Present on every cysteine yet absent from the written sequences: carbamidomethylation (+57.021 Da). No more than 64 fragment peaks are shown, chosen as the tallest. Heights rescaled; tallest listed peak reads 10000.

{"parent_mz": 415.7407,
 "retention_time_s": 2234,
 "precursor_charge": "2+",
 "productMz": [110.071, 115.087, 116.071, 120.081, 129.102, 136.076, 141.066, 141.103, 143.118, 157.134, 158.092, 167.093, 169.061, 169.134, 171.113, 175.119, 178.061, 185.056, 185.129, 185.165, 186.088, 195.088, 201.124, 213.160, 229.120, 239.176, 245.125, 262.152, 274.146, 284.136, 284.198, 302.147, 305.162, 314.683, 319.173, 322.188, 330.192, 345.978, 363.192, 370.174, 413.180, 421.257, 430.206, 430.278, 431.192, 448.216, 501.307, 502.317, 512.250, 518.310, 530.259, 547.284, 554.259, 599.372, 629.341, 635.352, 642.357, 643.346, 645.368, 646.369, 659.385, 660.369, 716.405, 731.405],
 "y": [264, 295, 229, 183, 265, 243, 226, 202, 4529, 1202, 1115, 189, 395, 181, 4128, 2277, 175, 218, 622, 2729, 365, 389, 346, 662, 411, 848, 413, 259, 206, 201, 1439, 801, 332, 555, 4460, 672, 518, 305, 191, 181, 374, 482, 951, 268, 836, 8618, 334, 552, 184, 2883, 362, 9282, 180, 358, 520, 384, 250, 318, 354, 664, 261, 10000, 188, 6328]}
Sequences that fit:
* VALVEGSR [99%]
Formula: C35H63N11O12
Calculated monoisotopic mass: 829.4658 Da
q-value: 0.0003
Source protein: Uncharacterized protein Rv2411c (Rv2411c, P9WLA9)
Location: 475-482
Species: Mycobacterium tuberculosis
Observed mass: 829.467 Da
Assignments: 143.118 [a2], 157.134 [internal-AL-CO], 158.092 [y1-NH3], 171.113 [b2], 175.119 [y1], 185.129 [internal-AL], 185.165 [internal-LV-CO], 201.124 [internal-VE-CO], 213.160 [internal-LV], 229.120 [internal-VE], 245.125 [y2-NH3], 262.152 [y2], 274.146 [y5²⁺], 284.198 [b3], 302.147 [y3-NH3], 319.173 [y3], 430.206 [y4-H2O], 431.192 [y4-NH3], 448.216 [y4], 530.259 [y5-NH3], 547.284 [y5], 642.357 [y6-H2O], 643.346 [y6-NH3], 660.369 [y6], 731.405 [y7]

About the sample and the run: The biological material was derived from Mycobacterium tuberculosis H37Rv. enzyme=trypsin. Instrument: Orbitrap Eclipse.